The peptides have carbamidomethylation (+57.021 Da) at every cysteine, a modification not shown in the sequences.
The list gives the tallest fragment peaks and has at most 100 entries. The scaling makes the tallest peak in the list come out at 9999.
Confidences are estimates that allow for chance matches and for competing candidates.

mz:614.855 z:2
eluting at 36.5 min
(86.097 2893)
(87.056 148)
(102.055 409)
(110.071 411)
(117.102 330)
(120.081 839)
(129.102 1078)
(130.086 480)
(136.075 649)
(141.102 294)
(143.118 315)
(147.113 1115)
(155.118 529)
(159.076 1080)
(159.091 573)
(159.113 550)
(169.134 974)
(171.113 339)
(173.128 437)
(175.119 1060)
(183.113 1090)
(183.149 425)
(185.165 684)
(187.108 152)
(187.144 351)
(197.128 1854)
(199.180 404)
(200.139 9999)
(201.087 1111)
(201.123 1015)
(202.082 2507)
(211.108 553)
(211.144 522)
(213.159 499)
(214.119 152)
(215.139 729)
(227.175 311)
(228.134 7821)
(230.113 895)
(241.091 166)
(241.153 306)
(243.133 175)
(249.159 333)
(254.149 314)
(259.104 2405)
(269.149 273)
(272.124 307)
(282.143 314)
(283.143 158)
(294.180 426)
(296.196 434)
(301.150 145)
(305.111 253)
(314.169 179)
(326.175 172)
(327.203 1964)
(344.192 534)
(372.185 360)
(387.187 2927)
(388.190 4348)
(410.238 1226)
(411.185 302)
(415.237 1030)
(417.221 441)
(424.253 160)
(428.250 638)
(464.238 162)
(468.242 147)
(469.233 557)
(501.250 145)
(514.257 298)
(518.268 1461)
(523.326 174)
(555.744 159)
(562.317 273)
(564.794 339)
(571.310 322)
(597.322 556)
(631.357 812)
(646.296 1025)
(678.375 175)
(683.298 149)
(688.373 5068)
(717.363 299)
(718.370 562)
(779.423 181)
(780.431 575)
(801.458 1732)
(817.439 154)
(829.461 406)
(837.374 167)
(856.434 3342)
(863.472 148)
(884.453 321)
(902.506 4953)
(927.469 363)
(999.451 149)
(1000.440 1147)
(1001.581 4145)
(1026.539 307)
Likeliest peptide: NIVTLGITNQR
Reliability: 99%
Not ruled out: none found
Monoisotopic mass: 1227.6935 Da
Intensity explained: 54%
Cleavages seen: 8 of 10
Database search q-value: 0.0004
Protein match: glycerol kinase (PSYICH_LOCUS2787, A0A9P0CCL2)
Position in protein: 81-91
Measured neutral mass: 1227.695 Da
Assignments:
m/z 200.139: a_2
m/z 228.134: b_2
m/z 688.373: y_6
m/z 902.506: y_8
m/z 1001.581: y_9
m/z 86.097: imm L/I
m/z 327.203: b_3
m/z 197.128: int. TL-H2O
m/z 801.458: y_7
m/z 518.268: y_4
m/z 410.238: b_4-H2O
m/z 183.113: int. VT-H2O
m/z 175.119: y_1
m/z 201.123: int. VT
m/z 631.357: y_5
m/z 215.139: int. TL
m/z 185.165: int. IV-CO
m/z 428.250: b_4
m/z 211.108: b_2-NH3
m/z 213.159: int. IV
m/z 417.221: y_3
m/z 173.128: int. VT-CO
m/z 187.144: int. TL-CO
m/z 171.113: int. LG
m/z 143.118: int. LG-CO
m/z 523.326: b_5-H2O
m/z 87.056: a_1

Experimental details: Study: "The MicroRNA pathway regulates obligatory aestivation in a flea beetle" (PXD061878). Taxonomy: Psylliodes chrysocephalus. The protein sample was treated with trypsin for digestion. The instrument was Q Exactive, and the fragmentation method was HCD.